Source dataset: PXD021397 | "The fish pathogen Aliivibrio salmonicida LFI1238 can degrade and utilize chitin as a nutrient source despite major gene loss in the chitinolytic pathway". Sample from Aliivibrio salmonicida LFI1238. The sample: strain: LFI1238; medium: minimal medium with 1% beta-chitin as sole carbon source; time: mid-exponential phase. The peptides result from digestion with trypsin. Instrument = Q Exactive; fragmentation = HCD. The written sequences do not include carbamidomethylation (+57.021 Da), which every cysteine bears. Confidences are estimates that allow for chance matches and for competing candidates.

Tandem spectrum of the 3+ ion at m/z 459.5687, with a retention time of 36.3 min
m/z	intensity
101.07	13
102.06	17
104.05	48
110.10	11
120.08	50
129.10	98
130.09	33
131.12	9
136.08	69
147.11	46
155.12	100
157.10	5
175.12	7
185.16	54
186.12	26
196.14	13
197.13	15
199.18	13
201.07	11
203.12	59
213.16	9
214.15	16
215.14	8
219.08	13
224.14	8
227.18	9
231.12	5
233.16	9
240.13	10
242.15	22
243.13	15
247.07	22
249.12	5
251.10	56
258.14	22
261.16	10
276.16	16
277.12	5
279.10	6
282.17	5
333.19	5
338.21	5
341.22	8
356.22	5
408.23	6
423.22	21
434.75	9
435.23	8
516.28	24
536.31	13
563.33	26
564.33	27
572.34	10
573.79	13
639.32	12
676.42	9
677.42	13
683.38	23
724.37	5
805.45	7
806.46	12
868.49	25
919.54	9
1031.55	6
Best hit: VMDYGKFLFEK - 0.99
Molecular formula: C66H97N13O17S; Monoisotopic mass: 1375.6846 Da; Precursor error: -0.2 ppm; Matched intensity: 49%; Bond coverage: 9 of 10; Taxon: Aliivibrio salmonicida; Order not fixed by the main ion series: G5-K6
Identified fragments:
| m/z | ion |
|---|---|
| 129.10 | y1-H2O |
| 136.08 | imm(Y) |
| 203.12 | a2 |
| 120.08 | imm(F) |
| 104.05 | imm(M) |
| 147.11 | y1 |
| 130.09 | y1-NH3 |
| 868.49 | y7 |
| 516.28 | y8++ |
| 683.38 | y5 |
| 258.14 | y2-H2O |
| 423.22 | y3 |
| 102.06 | imm(E) |
| 276.16 | y2 |
| 573.79 | y9++ |
| 536.31 | y4 |
| 639.32 | y10++ |
| 434.75 | y7++ |
| 1031.55 | y8 |
| 408.23 | int(FLF) |
| 333.19 | int(GKF) |
| 231.12 | b2 |